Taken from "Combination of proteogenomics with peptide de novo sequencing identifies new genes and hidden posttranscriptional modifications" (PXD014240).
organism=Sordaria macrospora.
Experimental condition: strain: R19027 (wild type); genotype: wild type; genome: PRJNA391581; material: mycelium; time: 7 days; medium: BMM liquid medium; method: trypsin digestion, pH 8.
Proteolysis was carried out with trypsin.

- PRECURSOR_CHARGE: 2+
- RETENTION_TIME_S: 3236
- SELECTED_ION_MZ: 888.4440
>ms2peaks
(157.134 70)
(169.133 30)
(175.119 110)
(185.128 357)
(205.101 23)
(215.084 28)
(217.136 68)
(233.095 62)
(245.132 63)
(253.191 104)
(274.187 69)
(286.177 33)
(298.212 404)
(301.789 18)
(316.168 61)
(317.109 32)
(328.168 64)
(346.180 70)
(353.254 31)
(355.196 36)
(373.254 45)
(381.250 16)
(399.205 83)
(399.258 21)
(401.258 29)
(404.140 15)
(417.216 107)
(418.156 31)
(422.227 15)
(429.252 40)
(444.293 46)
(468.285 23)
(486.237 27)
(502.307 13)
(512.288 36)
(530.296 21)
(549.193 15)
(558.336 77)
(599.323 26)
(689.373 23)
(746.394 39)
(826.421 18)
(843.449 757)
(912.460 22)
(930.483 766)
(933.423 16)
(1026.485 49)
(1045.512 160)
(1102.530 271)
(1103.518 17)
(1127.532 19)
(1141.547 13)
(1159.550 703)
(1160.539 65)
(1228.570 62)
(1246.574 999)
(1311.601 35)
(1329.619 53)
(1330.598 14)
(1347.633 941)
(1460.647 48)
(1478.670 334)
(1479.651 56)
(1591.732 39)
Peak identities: y1 175.12 | y2 274.19 | y3 373.25 | y4 444.29 | y5 558.34 | y6 689.37 | y7 746.39 | y8 843.45 | y9 930.48 | y10 1045.51 | y11 1102.53 | y12 1159.55 | y13 1246.57 | y14 1347.63 | y15 1478.67 | b2 185.13 | b3 298.21 | b4 429.25 | b5 530.30 | y8-NH3 826.42 | y12-H2O 1141.55 | y13-H2O 1228.57 | y14-H2O 1329.62 | y14-NH3 1330.60 | y15-H2O 1460.65 | b5-H2O 512.29 | b6-H2O 599.32 | a2 157.13 | a4 401.26 | a5 502.31 | int. MT-CO 205.10 | int. MT-H2O 215.08 | int. IM-CO 217.14 | int. MT 233.10 | int. IM 245.13 | int. AIM 316.17 | int. SGGD 317.11 | int. IMT-H2O 328.17 | int. IMT 346.18 | int. AIMT 417.22
Proposed sequence: IAIMTSGGDSPGMNAVVR [very strong]
Elemental formula: C73H126N22O25S2 | Calculated mass: 1774.8706 Da | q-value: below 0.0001 | Source protein: ATP-dependent 6-phosphofructokinase (SMACR_01314, A0A8S8ZWE2) | Protein's organism: Sordaria macrospora | Residues the ladder does not order: I1-A2